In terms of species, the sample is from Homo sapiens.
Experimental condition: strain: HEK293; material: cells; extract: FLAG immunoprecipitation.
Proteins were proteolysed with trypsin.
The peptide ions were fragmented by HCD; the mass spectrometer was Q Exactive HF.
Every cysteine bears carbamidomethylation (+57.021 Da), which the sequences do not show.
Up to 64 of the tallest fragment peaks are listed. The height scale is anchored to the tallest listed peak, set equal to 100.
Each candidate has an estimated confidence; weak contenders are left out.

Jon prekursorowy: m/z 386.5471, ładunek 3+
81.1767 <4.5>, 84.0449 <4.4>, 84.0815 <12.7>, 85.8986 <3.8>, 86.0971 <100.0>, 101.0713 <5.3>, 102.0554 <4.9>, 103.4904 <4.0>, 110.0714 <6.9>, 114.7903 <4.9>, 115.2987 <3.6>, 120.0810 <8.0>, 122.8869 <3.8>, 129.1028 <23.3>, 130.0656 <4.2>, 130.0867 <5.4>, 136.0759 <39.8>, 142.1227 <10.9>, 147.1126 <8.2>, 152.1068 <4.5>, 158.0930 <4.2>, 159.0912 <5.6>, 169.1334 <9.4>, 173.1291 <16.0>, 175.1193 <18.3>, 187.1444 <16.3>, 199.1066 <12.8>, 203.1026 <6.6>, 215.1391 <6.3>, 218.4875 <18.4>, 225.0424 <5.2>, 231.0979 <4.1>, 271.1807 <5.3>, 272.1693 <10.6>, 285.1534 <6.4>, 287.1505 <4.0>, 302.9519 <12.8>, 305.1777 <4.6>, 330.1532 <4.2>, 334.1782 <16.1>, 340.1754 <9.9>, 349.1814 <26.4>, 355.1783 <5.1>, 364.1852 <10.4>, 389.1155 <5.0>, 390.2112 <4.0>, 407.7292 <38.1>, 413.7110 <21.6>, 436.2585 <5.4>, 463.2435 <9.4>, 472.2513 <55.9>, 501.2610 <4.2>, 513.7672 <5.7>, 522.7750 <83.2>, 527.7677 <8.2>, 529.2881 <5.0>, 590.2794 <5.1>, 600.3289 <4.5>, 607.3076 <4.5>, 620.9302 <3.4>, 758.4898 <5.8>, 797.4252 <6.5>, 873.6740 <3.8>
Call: LTEGSERLPR
Assignment confidence: almost certain, 99%
Other contenders: none in contention
Modified residues: none | Matched intensity: 49% | Cleavages seen: 6 of 9 | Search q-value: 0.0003 | Protein's organism: Homo sapiens | Observed mass: 1156.619 Da | Order not shown by the fragments: G4-E6, R7-L8
Matched peaks: imm(E-H2O) (84.0449) | imm(L/I) (86.0971) | imm(E) (102.0554) | y1-NH3 (158.0930) | y1 (175.1193) | a2 (187.1444) | internal TE-CO (203.1026) | b2 (215.1391) | internal TE (231.0979) | y4++ (271.1807) | y2 (272.1693) | y7++ (407.7292) | y8-H2O++ (463.2435) | y8++ (472.2513) | y9-H2O++ (513.7672) | y9++ (522.7750) | y7-NH3 (797.4252)